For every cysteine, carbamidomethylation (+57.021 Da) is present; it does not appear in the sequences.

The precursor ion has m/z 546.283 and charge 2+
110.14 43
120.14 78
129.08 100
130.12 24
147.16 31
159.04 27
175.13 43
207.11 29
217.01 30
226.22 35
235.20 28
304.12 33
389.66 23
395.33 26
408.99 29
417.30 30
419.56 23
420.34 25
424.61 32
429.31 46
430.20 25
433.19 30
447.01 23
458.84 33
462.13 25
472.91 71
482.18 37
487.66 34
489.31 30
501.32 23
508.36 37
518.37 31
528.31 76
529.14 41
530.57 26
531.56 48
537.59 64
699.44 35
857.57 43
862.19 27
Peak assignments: y1 175.13; a2 207.11; b2 235.20; b3-H2O 304.12; y8-H2O(2+) 420.34; y8(2+) 429.31; b5-H2O 462.13; y9(2+) 472.91; precursor-H2O(2+) 537.59; y6 699.44; y8 857.57
Rank 1: FSSASSPRPR
Match confidence: 90%
Modified residues: none
Elemental formula: C46H74N16O15
Calculated monoisotopic mass: 1090.5520 Da
Matched intensity: 30%
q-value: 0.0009
Precursor neutral mass: 1090.551 Da
Residues the ladder does not order: S3-A4, S5-P9

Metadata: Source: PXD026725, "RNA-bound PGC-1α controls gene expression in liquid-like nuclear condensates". The sample was sourced from Mus musculus. enzyme=trypsin. Low-resolution MS/MS; allow 0.5 m/z on fragment masses.